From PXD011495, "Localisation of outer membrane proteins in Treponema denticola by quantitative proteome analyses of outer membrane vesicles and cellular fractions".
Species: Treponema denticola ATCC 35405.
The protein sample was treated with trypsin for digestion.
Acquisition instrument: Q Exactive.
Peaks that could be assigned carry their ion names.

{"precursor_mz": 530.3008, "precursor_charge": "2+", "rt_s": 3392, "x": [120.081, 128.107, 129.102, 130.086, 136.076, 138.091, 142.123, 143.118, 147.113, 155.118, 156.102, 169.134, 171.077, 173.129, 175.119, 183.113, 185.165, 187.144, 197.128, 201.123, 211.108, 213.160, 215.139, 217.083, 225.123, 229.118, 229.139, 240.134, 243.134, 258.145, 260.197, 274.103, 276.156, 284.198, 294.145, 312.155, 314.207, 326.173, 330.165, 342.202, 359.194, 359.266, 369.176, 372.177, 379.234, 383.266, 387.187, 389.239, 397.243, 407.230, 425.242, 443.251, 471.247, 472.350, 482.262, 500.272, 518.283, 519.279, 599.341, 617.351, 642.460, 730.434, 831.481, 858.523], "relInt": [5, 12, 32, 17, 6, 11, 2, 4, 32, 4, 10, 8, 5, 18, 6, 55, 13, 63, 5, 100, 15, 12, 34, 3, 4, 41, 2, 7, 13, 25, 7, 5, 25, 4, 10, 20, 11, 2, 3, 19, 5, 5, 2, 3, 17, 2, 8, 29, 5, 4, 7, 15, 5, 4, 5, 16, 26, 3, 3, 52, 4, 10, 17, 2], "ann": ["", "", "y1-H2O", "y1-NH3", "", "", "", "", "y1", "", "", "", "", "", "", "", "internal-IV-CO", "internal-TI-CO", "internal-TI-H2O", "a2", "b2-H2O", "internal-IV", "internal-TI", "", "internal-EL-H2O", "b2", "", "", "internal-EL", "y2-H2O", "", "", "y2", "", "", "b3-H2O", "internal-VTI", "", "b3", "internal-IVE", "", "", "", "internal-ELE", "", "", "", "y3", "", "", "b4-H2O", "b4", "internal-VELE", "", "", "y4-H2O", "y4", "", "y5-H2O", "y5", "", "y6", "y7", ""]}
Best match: EVTIVELEK
ID confidence: almost certain
Chemical formula: C47H82N10O17
Bond coverage: 7 of 8
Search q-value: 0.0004
From protein: Dihydrolipoyl dehydrogenase (lpdA, Q73M80)
Protein's organism: Treponema denticola
Measured neutral mass: 1058.587 Da
Residues whose order the peaks leave open: E1-V2